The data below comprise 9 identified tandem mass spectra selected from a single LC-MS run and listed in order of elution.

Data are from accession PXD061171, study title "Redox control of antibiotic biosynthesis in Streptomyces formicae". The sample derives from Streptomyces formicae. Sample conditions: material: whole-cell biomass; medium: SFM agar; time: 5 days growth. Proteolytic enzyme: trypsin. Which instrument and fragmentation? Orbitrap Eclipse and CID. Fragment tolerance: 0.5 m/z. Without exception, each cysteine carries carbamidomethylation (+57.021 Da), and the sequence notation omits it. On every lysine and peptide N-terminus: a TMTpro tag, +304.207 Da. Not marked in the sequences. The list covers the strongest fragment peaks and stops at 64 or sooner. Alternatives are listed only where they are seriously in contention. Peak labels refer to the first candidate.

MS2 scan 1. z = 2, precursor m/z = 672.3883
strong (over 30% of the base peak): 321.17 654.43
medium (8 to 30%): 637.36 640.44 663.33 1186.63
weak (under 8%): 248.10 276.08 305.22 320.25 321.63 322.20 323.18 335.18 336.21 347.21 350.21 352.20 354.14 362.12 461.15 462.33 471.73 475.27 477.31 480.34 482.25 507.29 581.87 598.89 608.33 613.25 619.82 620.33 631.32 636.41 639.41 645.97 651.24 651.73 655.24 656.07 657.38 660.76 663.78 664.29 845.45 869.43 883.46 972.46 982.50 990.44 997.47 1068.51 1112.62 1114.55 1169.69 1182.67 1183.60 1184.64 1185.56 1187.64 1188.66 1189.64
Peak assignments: y6 at 613.25; y10 at 869.43; b2 at 475.27; b7 at 845.45; parent-H2O++ at 663.33
Candidates:
* GLGAGANPAVGR (0.90)
Mods: only the fixed ones; Precursor error: -1.6 ppm; Backbone bonds with an ion: 3 of 11; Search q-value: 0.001; Source protein: Cell division protein FtsZ (ftsZ, A0A291Q5K3); Protein positions: 65-76; Observed mass: 1342.762 Da

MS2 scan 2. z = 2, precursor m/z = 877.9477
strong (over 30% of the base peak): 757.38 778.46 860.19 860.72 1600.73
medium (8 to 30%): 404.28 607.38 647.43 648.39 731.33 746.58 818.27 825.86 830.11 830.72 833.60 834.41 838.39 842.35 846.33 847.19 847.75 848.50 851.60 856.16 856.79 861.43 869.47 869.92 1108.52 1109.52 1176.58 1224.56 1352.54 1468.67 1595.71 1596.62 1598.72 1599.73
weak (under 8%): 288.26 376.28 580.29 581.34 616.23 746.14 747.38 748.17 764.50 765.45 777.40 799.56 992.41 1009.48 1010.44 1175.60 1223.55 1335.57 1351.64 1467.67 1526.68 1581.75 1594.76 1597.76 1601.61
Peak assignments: y2 at 288.26; y4 at 580.29; y9 at 1009.48; y10 at 1108.52; y11 at 1223.55; y12 at 1351.64; b1 at 404.28; b3 at 647.43; b4 at 746.58; b9 at 1175.60; b11 at 1467.67; y9-NH3 at 992.41; a1 at 376.28; b3 isotope at 648.39
Candidates:
* VQDVEGGGEYEIR (0.90)
Mods: only the fixed ones; Precursor error: +0.1 ppm; Backbone bonds with an ion: 6 of 12; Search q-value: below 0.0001; Source protein: glycerol-3-phosphate dehydrogenase (KY5_4861, A0A291QDU9); Protein positions: 216-228; Observed mass: 1753.881 Da

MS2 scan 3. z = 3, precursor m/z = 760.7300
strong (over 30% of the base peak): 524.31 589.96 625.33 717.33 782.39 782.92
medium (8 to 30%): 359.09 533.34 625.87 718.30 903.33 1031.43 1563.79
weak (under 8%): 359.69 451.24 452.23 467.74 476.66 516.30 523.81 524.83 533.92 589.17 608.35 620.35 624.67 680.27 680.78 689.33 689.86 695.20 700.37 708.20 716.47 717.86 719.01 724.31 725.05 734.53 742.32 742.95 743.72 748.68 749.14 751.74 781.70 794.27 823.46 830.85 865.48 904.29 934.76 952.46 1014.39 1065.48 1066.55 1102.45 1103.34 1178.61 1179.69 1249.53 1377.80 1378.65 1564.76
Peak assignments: y6 at 620.35; y7 at 717.33; y8 at 903.33; y9 at 1031.43; y9++ at 516.30; y10 at 1102.45; y11++ at 608.35; b4 at 695.20; b5 at 794.27; b7 at 952.46; b8 at 1065.48; b8++ at 533.34; b9 at 1178.61; b9++ at 589.96; b10 at 1249.53; b10++ at 625.33; b11 at 1377.80; b11++ at 689.33; b12 at 1563.79; b12++ at 782.39; b13++ at 830.85; y9-NH3 at 1014.39; y4-NH3 or y7++ at 359.09; y8 isotope at 904.29; b8 isotope at 1066.55; y10 isotope at 1103.34; b9 isotope at 1179.69; b11 isotope at 1378.65; b12 isotope at 1564.76
Candidates:
* FGGEVGTLIAQWPPM[+15.9949]GSGR (0.99)
Mods: oxidation on M15; Precursor error: -0.5 ppm; Backbone bonds with an ion: 9 of 18; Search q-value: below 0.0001; Source protein: Neprosin PEP catalytic domain-containing protein (KY5_7519, A0A291QLY1); Protein positions: 332-350; Observed mass: 2279.168 Da

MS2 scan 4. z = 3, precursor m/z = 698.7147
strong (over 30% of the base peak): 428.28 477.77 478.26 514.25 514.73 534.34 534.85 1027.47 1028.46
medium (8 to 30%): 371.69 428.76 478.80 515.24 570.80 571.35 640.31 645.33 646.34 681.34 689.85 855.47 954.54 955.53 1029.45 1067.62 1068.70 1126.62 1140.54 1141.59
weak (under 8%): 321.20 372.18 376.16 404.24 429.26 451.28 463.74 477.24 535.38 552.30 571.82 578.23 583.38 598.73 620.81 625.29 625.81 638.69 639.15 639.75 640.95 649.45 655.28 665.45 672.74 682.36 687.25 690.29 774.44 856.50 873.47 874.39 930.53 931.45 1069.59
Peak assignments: y4 at 404.24; y8 at 873.47; y9 at 930.53; y10 at 1027.47; y10++ at 514.25; y11 at 1140.54; y11++ at 570.80; b1 at 376.16; b4 at 645.33; b5++ at 371.69; b6 at 855.47; b6++ at 428.28; b7 at 954.54; b7++ at 477.77; b8 at 1067.62; b8++ at 534.34; b6 isotope at 856.50; y8 isotope at 874.39; y9 isotope at 931.45; b7 isotope at 955.53; b8 isotope at 1068.70
Candidates:
* APGDPLVLPGPWDAASAR (0.90)
Mods: only the fixed ones; Precursor error: -0.4 ppm; Backbone bonds with an ion: 9 of 17; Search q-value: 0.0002; Source protein: Putative carboxyvinyl-carboxyphosphonate phosphorylmutase (KY5_4925c, A0A291QER4); Protein positions: 16-33; Observed mass: 2093.122 Da

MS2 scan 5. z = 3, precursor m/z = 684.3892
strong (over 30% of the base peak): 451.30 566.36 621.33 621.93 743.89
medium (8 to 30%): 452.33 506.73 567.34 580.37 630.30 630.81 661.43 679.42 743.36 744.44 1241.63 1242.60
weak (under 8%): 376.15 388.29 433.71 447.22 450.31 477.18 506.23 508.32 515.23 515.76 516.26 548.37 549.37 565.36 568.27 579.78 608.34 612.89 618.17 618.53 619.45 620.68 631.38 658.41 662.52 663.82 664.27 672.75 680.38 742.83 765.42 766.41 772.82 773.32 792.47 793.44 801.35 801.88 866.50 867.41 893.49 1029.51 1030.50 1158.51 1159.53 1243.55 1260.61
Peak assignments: y1 at 451.30; y2 at 566.36; y3 at 679.42; y4 at 792.47; y5 at 893.49; b4 at 765.42; b5 at 866.50; b6 at 1029.51; b6++ at 515.23; b7 at 1158.51; b7++ at 579.78; b8++ at 630.81; b10++ at 743.89; y2-H2O at 548.37; y3-H2O at 661.43; b6-H2O++ at 506.23; b8-H2O at 1241.63; b8-H2O++ at 621.33; y1 isotope at 452.33; y2-H2O isotope at 549.37; y2 isotope at 567.34; y3 isotope at 680.38; b4 isotope at 766.41; y4 isotope at 793.44; b5 isotope at 867.41
Candidates:
* DVVFTYETILDK (0.99)
Mods: only the fixed ones; Precursor error: -1.3 ppm; Backbone bonds with an ion: 8 of 11; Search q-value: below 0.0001; Source protein: Nickel ABC transporter, periplasmic nickel-binding protein nikA2 (KY5_0784c, A0A291Q2H3); Protein positions: 117-128; Observed mass: 2050.146 Da

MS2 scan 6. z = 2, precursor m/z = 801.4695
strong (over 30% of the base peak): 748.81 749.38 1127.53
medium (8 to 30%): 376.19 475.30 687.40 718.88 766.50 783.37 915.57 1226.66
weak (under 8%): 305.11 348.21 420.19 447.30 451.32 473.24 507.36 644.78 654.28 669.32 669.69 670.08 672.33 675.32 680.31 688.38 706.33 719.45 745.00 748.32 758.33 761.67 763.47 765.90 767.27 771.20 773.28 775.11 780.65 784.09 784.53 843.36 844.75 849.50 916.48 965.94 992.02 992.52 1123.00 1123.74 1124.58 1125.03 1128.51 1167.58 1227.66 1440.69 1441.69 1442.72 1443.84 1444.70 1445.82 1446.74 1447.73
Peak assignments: y8 at 915.57; y10 at 1127.53; y11 at 1226.66; b1 at 376.19; b2 at 475.30; b4 at 687.40; b5 at 758.33; b9 at 1167.58; y2-NH3 at 305.11; b4-H2O at 669.32; a1 at 348.21; a2 at 447.30; b4 isotope at 688.38; y8 isotope at 916.48; y10 isotope at 1128.51; y11 isotope at 1227.66
Candidates:
* AVPDAPLAQLFR (0.90)
Mods: only the fixed ones; Precursor error: -1.1 ppm; Backbone bonds with an ion: 5 of 11; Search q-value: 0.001; Source protein: Siderophore biosynthesis non-ribosomal peptide synthetase modules, Bacillibactin synthetase component F (KY5_0656c, A0A291Q2H8); Protein positions: 456-467; Observed mass: 1600.924 Da

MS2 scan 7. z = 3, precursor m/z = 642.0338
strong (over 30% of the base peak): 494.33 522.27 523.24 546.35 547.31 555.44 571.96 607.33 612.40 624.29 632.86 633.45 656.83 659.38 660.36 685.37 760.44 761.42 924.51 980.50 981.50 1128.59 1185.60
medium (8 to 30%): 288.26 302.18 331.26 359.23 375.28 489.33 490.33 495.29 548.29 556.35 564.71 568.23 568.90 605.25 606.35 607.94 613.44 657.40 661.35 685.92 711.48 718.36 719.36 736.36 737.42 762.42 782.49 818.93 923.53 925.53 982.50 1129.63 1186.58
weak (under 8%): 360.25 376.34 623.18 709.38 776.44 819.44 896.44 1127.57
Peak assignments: y2 at 288.26; y5 at 555.44; y6 at 612.40; y7 at 711.48; y8 at 782.49; b5 at 896.44; b7++ at 571.96; b8++ at 607.33; b9++ at 656.83; b10++ at 685.37; b13++ at 818.93; y5 isotope at 556.35; y6 isotope at 613.44
Candidates:
* DLAEYFVAVGPGILR (0.90)
Mods: only the fixed ones; Precursor error: +0.3 ppm; Backbone bonds with an ion: 6 of 14; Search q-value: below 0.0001; Source protein: ATP-dependent DNA ligase (KY5_7049, A0A291QKL3); Protein positions: 39-53; Observed mass: 1923.080 Da

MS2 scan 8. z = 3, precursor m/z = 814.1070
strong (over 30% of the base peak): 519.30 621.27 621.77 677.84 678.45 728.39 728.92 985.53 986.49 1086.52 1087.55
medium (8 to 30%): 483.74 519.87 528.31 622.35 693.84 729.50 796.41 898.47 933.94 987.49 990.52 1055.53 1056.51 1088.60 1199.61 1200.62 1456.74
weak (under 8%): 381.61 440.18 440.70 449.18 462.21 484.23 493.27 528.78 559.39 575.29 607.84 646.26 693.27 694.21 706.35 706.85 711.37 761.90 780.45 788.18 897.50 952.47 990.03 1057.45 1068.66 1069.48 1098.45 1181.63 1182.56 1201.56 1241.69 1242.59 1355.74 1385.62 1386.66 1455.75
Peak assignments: y4 at 462.21; y5 at 575.29; y6 at 646.26; y9 at 985.53; y10 at 1086.52; y11 at 1199.61; y12 at 1385.62; y12++ at 693.84; y13 at 1456.74; y13++ at 728.92; b4 at 711.37; b6 at 897.50; b8 at 1055.53; b8++ at 528.31; b9 at 1241.69; b9++ at 621.27; b10++ at 677.84; b11 at 1455.75; b11++ at 728.39; b14++ at 898.47; b15++ at 933.94; b16++ at 990.52; y11-H2O at 1181.63; b5-H2O at 780.45; y11 isotope at 1200.62; b9 isotope at 1242.59; y12 isotope at 1386.66
Candidates:
* SFATSVSAWITPLEALDTAR (0.99)
Mods: only the fixed ones; Precursor error: +0.9 ppm; Backbone bonds with an ion: 10 of 19; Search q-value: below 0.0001; Source protein: fumarylacetoacetase (KY5_4722c, A0A291QD69); Protein positions: 267-286; Observed mass: 2439.299 Da

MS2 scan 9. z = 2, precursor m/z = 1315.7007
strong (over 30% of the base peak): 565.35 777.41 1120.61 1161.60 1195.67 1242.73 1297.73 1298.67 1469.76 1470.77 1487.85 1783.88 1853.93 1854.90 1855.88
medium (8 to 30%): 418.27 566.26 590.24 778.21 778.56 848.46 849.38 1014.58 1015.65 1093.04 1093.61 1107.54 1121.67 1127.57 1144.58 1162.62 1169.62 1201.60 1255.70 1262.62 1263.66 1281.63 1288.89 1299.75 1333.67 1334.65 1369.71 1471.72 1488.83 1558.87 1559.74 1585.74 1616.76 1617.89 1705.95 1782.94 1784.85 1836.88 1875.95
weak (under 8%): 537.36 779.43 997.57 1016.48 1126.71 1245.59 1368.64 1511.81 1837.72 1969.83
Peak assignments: y5 at 590.24; y9 at 1014.58; y11 at 1297.73; y12 at 1368.64; y13 at 1469.76; y16 at 1782.94; y17 at 1853.93; y20++ at 1107.54; b1 at 418.27; b2 at 565.35; b4 at 777.41; b5 at 848.46; b8 at 1161.60; b9 at 1262.62; b10 at 1333.67; b12 at 1616.76; y9-NH3 at 997.57; y17-NH3 at 1836.88; b8-NH3 at 1144.58; b9-NH3 at 1245.59; a2 at 537.36; b2 isotope at 566.26; b4 isotope at 778.21; b5 isotope at 849.38; y9 isotope at 1015.65; b8 isotope at 1162.62; b9 isotope at 1263.66; y17-NH3 isotope at 1837.72
Candidates:
* LFPDAPTDTAPWPTLLWATGR (0.90)
Mods: only the fixed ones; Precursor error: +0.1 ppm; Backbone bonds with an ion: 9 of 20; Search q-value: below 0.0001; Source protein: Ribosomal-protein-alanine acetyltransferase (KY5_3833, A0A291QAW8); Protein positions: 175-195; Observed mass: 2629.387 Da